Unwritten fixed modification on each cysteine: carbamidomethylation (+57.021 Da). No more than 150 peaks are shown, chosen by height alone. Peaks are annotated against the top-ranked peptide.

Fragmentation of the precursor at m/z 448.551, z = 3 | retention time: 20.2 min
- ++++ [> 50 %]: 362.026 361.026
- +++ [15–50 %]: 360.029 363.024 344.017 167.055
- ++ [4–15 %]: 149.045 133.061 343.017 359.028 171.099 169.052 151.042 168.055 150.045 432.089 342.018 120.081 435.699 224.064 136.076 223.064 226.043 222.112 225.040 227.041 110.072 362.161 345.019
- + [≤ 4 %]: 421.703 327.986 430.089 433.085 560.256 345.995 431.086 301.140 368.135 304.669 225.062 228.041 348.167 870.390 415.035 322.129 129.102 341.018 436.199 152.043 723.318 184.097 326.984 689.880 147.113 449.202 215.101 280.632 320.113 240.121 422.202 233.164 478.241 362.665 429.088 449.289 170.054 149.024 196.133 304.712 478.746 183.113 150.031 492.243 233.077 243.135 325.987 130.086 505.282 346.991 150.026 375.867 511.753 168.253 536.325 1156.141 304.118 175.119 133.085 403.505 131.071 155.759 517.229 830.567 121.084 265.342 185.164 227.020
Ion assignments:
m/z 133.061: y1 +N
m/z 560.256: b4
m/z 280.632: b4++
m/z 723.318: b5 +Y
m/z 362.161: b5++
m/z 870.390: b6 +F
m/z 435.699: b6++
m/z 492.243: b7++ +I
m/z 215.101: y2-NH3
m/z 110.072: H immonium
m/z 120.081: F immonium
m/z 136.076: Y immonium
m/z 121.084: F immonium isotope
m/z 362.665: b5++ isotope
m/z 436.199: b6++ isotope
Possible peptides:
#1 HGK[Succinyl]HYFIEVN - speculative
Precursor neutral mass: 1342.631 Da

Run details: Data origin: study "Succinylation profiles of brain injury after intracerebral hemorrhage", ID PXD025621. The sample was prepared from Mus musculus. The sample: strain: C57BL/6; material: brain tissue; treatment: sham (saline injection); time: 3 days after surgery; extract: succinyllysine-enriched peptides. For digestion, trypsin was used. For these measurements the instrument was Q Exactive HF and fragmentation was done by HCD.